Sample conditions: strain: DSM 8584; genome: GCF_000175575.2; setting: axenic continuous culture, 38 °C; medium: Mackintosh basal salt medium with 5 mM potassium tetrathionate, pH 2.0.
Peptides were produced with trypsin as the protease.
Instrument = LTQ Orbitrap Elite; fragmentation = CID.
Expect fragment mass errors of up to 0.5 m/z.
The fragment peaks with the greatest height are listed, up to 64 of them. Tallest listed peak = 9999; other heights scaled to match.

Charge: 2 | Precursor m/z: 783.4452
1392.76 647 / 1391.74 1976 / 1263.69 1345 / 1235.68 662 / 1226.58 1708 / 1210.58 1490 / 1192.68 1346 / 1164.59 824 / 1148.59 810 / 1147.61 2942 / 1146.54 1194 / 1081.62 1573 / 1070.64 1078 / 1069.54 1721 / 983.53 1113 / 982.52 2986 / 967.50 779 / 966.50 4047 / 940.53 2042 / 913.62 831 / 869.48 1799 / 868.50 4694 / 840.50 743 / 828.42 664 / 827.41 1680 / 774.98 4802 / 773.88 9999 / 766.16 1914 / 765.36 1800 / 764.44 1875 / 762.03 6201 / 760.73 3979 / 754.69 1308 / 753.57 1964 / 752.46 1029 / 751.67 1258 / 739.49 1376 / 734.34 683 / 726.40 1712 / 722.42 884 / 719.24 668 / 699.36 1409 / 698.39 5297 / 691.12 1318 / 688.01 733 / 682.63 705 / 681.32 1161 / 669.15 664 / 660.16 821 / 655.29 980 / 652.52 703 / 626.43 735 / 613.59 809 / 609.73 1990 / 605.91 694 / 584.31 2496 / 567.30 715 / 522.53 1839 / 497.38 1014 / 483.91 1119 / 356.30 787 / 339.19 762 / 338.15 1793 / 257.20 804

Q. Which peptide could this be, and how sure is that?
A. VIQREIENPLAQR 0.99

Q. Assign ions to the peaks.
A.
356.30: y3-18
497.38: b4
567.30: y5-17
584.31: y5
613.59: y10(2+)
626.43: b5
681.32: y6-17
698.39: y6
699.36: y6 13C
722.42: b6-17
739.49: b6
827.41: y7
828.42: y7 13C
840.50: a7
868.50: b7
869.48: b7 13C
940.53: y8
982.52: b8
983.53: b8 13C
1069.54: y9
1070.64: y9 13C
1192.68: b10
1235.68: a11
1263.69: b11
1391.74: b12
1392.76: b12 13C

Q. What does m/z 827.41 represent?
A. What appears at m/z 827.41 is y7, namely the last 7 residues (ENPLAQR), charge 1+.

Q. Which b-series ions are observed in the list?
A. b4, b5, b6, b7, b8, b10, b11 and b12.

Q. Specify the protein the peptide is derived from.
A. Chaperone protein ClpB (clpB, A0A1E7YLA4), residues 824 to 836.

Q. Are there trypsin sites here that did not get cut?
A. 1, on the C-terminal side of R4.